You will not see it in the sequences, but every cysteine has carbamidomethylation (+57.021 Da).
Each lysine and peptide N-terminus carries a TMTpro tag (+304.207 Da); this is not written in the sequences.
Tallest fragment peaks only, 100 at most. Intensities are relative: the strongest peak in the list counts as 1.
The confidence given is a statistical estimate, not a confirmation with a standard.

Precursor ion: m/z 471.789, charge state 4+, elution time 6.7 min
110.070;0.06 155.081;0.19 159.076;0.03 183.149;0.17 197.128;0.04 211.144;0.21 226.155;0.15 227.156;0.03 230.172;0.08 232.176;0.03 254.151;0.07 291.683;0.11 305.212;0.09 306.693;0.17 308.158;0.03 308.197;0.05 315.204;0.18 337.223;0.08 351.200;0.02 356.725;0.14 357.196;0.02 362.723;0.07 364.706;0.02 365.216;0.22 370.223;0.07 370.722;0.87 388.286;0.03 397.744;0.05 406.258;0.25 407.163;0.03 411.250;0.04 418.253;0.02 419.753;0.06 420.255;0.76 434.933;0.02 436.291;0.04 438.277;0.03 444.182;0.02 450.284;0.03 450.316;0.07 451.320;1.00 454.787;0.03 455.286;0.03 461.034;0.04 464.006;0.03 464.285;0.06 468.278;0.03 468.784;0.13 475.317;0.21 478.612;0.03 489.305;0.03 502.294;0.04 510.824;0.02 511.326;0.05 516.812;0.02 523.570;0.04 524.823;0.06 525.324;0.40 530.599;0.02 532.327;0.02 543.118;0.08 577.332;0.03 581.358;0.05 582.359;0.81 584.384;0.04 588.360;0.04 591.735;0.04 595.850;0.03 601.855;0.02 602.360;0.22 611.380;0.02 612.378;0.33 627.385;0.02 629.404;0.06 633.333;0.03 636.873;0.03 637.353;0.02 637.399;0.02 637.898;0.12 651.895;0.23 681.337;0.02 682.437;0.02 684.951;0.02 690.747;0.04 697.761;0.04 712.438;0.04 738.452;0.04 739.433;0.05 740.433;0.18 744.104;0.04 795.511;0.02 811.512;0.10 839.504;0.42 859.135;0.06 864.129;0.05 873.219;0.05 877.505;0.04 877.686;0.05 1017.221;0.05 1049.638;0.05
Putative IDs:
  AVHQVPLPGVMK (confident, 99%)
PTMs: only the fixed ones
Elemental formula: C74[13C]14H148N18[15N]4O20S
Calculated monoisotopic mass: 1883.1312 Da
Explained intensity: 69%
Source protein: Carnosine synthase 1 (CARNS1, A5YM72)
Position in protein: 541-552
Taxon: Homo sapiens
Fragment annotation:
451.320 y1
582.359 y2
291.683 y2^2+
738.452 y4
418.253 y5^2+
475.317 b2
612.378 b3
306.693 b3^2+
740.433 b4
370.722 b4^2+
839.504 b5
420.255 b5^2+
468.784 b6^2+
1049.638 b7
525.324 b7^2+
602.360 b9^2+
651.895 b10^2+
411.250 b5-H2O^2+
516.812 b7-NH3^2+
584.384 a3
712.438 a4
811.512 a5
155.081 internal PG
183.149 internal PL-CO
197.128 internal VP
211.144 internal PL
254.151 internal PGV
308.197 internal PLP
365.216 internal PLPG
464.285 internal PLPGV
110.070 immonium H
305.212 cleaved tag

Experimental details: The sample analysed here came from Homo sapiens. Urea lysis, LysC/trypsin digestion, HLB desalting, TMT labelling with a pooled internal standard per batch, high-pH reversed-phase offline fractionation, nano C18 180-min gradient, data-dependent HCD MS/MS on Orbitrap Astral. Recorded for this sample: run type: fraction series; material: spinal cord tissue; extract: high-pH reversed-phase peptide fraction; fraction: 28. Digestion enzyme: trypsin. Instrument: Orbitrap Astral (fragmentation by HCD).